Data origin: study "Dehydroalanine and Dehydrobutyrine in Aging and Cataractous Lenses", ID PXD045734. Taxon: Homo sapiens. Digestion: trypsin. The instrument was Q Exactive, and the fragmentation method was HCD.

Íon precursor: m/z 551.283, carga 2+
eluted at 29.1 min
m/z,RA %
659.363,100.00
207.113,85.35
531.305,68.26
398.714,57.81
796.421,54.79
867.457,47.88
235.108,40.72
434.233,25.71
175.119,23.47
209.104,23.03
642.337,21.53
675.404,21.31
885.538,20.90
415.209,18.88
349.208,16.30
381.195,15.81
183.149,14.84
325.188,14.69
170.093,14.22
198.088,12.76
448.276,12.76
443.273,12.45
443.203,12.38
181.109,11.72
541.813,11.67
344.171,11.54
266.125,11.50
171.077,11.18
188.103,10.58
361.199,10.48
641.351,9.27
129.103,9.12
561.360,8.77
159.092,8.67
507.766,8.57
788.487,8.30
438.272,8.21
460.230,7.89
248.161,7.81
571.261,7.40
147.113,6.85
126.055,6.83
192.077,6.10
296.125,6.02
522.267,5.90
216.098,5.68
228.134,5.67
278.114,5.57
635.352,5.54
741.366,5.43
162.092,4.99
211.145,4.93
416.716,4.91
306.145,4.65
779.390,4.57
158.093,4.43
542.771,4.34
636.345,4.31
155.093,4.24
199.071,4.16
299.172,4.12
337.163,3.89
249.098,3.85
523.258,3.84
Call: SFAHQGLWR (near certain, 99%)
Formula: C51H72N16O12
Matched intensity: 67%
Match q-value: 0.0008
Protein's organism: Homo sapiens
Termini: one end was not made by the enzyme
Identified fragments:
- 158.093: y1-NH3
- 159.092: immonium W
- 175.119: y1
- 181.109: internal AH-CO
- 207.113: a2
- 209.104: internal AH
- 235.108: b2
- 266.125: internal HQ
- 299.172: internal QGL
- 306.145: b3
- 337.163: internal AHQ
- 344.171: y2-NH3
- 361.199: y2
- 398.714: y6++
- 415.209: a4
- 434.233: y7++
- 443.203: b4
- 507.766: y8++
- 531.305: y4
- 542.771: precursor-NH3++
- 571.261: b5
- 642.337: y5-NH3
- 659.363: y5
- 741.366: b7
- 779.390: y6-NH3
- 796.421: y6
- 867.457: y7